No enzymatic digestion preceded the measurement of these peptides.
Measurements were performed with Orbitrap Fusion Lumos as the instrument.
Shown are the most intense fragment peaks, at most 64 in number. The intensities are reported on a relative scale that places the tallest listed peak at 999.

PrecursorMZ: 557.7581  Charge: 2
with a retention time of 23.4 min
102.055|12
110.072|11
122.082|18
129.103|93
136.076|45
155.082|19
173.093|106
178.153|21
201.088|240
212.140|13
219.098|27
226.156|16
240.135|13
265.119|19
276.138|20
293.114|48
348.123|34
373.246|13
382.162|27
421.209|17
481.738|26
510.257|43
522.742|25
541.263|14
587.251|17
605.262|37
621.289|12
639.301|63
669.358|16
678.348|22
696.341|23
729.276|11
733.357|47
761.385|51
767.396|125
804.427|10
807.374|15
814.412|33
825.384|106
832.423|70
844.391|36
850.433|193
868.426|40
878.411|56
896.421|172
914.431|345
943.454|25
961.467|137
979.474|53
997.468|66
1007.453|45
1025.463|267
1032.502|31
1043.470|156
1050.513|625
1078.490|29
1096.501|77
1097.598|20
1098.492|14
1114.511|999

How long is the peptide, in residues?
9 residues long.

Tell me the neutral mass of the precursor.
Taking the proton mass 1.00728 off the m/z and then multiplying by 2 gives 1113.502 Da.

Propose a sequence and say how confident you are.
{"AEM[Oxidation]KEKYEA": "99%"}

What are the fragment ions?
102.055 is imm E, 136.076 is imm Y, 173.093 is a2, 201.088 is b2, 219.098 is y2, 348.123 is b3, 382.162 is y3, 421.209 is int. EKY, 510.257 is y4, 541.263 is b5-64, 587.251 is b5-18, 605.262 is b5, 621.289 is y5-18, 639.301 is y5, 669.358 is b6-64, 733.357 is b6, 767.396 is y6, 832.423 is b7-64, 850.433 is y7-64, 868.426 is a7, 878.411 is b7-18, 896.421 is b7, 914.431 is y7, 961.467 is b8-64, 979.474 is y8-64, 997.468 is a8, 1007.453 is b8-18, 1025.463 is b8, 1043.470 is y8, 1114.511 is parent